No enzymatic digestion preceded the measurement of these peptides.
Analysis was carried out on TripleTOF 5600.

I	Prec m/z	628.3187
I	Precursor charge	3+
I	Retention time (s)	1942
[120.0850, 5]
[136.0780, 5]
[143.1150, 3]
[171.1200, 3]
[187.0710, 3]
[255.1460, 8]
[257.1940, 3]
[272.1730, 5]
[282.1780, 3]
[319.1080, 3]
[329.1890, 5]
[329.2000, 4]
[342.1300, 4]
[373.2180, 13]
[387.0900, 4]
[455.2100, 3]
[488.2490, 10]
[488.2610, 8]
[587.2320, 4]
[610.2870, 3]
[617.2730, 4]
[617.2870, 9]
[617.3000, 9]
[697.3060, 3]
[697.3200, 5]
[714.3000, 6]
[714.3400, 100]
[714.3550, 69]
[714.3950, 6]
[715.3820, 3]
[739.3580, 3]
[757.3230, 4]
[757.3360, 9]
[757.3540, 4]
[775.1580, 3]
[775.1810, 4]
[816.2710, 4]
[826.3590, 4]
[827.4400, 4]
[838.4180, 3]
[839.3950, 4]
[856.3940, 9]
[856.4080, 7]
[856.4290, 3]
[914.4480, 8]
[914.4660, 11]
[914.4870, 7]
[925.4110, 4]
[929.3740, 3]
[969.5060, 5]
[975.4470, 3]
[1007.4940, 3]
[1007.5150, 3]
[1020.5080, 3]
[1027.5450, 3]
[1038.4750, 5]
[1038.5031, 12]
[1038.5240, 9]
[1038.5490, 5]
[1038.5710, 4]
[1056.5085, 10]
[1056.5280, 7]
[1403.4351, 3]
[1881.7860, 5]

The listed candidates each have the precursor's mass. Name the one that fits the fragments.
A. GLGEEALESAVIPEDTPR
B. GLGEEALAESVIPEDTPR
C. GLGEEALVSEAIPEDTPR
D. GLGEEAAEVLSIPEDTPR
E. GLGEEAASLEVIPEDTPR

D - GLGEEAAEVLSIPEDTPR.

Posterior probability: 99%
Peak annotations: [(272.17, "y2 +PR"), (373.22, "y3 +T"), (488.25, "y4 +D"), (617.29, "y5 +E"), (714.34, "y6 +P"), (827.44, "y7 +I"), (914.47, "y8 +S"), (1027.55, "y9 +L"), (757.34, "b8"), (856.41, "b9 +V"), (969.51, "b10 +L"), (1056.53, "b11 +S"), (255.15, "y2-NH3"), (697.32, "y6-NH3"), (610.29, "b7-H2O"), (1038.50, "b11-H2O"), (187.07, "int. GE"), (342.13, "int. PED")]